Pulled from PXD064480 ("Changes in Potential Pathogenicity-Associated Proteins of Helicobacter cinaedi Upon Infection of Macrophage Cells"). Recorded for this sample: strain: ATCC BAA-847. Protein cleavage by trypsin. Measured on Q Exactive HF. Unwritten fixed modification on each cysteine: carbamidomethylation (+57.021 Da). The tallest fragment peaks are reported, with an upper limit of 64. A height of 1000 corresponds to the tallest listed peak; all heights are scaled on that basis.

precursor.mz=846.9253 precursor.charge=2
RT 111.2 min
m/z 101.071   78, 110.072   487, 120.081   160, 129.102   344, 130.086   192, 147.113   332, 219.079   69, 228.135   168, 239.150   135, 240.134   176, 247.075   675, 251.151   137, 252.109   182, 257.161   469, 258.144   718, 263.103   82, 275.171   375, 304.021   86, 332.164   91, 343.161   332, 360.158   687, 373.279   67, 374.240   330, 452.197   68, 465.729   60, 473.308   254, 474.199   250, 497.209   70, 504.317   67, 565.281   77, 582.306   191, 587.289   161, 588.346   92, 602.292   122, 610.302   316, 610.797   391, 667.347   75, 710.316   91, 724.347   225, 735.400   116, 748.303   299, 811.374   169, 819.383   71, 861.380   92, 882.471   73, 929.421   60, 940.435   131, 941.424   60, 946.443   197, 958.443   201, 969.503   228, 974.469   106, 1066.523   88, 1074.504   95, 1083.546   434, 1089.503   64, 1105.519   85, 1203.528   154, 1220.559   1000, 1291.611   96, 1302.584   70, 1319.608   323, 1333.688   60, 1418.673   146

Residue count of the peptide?
The peptide is 14 residues long.

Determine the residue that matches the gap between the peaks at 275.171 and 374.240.
A residue mass of 99.068, that of valine (V), matches the observed gap of 99.069.

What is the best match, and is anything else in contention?
MDIIHNSFFDVVQK 0.99

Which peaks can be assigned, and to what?
y1 147.113 | y2 275.171 | y3 374.240 | y4 473.308 | y6 735.400 | y7 882.471 | y8 969.503 | y9 1083.546 | y11 1333.688 | y11^2 667.347 | b2 247.075 | b3 360.158 | b5 610.302 | b6 724.347 | b7 811.374 | b8 958.443 | b9 1105.519 | b11 1319.608 | b12 1418.673 | y1-H2O 129.102 | y1-NH3 130.086 | y2-H2O 257.161 | y2-NH3 258.144 | y9-NH3 1066.523 | y10-NH3^2 602.292 | b8-H2O 940.435 | b8-NH3 941.424 | b11-NH3 1302.584 | a2 219.079 | a3 332.164 | a5 582.306 | a11 1291.611 | int. VQ 228.135 | int. IH 251.151 | int. HN 252.109 | int. FD 263.103 | Q immonium 101.071 | H immonium 110.072 | F immonium 120.081

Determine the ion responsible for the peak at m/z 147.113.
The m/z 147.113 peak is y1, meaning the last residue (K), charge 1+.

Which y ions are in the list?
y1, y2, y3, y4, y6, y7, y8, y9 and y11.

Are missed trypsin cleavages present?
None present.

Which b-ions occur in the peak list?
b2, b3, b5, b6, b7, b8, b9, b11 and b12.